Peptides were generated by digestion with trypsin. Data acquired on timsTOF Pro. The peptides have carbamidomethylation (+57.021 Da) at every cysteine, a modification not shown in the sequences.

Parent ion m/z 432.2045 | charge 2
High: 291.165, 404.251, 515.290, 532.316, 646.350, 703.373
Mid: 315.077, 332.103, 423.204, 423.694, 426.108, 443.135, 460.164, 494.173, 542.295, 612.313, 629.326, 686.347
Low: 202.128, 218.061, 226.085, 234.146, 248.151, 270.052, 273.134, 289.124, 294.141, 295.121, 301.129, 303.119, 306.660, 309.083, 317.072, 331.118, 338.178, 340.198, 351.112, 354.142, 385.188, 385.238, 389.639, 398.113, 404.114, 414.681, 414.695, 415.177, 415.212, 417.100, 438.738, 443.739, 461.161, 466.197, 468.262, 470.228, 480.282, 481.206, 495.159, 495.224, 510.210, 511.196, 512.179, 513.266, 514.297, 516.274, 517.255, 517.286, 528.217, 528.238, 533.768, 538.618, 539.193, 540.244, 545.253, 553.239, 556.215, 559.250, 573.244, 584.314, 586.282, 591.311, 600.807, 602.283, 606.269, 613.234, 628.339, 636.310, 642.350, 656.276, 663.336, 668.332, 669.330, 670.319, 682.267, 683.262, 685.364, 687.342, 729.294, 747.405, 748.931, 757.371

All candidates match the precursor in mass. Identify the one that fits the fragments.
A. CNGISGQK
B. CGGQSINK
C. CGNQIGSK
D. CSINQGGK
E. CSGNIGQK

C, CGNQIGSK. How many b and y ions does each candidate match? 3 for A, 3 for B, 10 for C, 1 for D and 1 for E.

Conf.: 99%
Explained peaks:
  218.061 b2
  234.146 y2
  291.165 y3
  315.077 b3-17
  332.103 b3
  404.251 y4
  423.204 parent-18^2
  423.694 parent-17^2
  443.135 b4-17
  460.164 b4
  514.297 y5-18
  515.290 y5-17
  532.316 y5
  545.253 a5
  556.215 b5-17
  573.244 b5
  613.234 b6-17
  628.339 y6-18
  629.326 y6-17
  646.350 y6
  685.364 y7-18
  686.347 y7-17
  703.373 y7